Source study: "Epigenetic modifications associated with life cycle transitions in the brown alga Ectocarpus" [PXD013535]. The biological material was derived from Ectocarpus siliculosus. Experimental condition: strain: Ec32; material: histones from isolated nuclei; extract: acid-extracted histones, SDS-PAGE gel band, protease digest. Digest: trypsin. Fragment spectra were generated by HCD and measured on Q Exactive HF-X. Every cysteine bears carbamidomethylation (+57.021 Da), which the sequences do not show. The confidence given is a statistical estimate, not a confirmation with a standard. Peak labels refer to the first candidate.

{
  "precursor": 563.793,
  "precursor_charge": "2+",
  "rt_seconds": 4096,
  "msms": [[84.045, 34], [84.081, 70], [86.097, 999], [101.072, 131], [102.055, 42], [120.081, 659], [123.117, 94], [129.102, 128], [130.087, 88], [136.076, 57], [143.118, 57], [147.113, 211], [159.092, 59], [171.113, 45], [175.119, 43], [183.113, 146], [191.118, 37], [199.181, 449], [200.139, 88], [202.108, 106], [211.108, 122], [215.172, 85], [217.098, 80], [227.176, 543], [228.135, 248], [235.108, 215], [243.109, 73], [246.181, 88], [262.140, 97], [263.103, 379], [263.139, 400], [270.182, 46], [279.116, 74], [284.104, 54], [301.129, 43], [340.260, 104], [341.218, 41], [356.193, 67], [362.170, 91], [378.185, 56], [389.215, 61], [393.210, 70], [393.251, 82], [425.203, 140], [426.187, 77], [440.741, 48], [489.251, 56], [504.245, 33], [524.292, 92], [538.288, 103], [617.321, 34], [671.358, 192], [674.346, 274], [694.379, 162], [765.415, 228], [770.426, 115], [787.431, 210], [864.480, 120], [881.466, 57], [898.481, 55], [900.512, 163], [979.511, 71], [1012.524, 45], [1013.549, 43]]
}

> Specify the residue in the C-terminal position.
Lysine (K)

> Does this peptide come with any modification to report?
No, none to report.

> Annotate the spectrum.
147.11 -> y1 | 262.14 -> y2 | 425.20 -> y3 | 538.29 -> y4 | 694.38 -> y6 | 765.42 -> y7 | 864.48 -> y8 | 979.51 -> y9 | 263.10 -> b2 | 362.17 -> b3 | 129.10 -> y1-H2O | 130.09 -> y1-NH3 | 235.11 -> a2 | 143.12 -> internal-VA-CO | 171.11 -> internal-VA | 270.18 -> internal-GVL | 341.22 -> internal-AGVL | 84.08 -> imm. K-NH3 | 86.10 -> imm. L/I | 120.08 -> imm. F | 136.08 -> imm. Y

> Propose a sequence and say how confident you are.
#1 FDVAGVLYDK, probability 99%
Probably co-isolated: LNQVFMFVK (2+), giving 228.14 -> b2 | 246.18 -> y2 | 356.19 -> b3 | 393.25 -> y3 | 524.29 -> y4 | 671.36 -> y5 | 770.43 -> y6 | 898.48 -> y7 | 1012.52 -> y8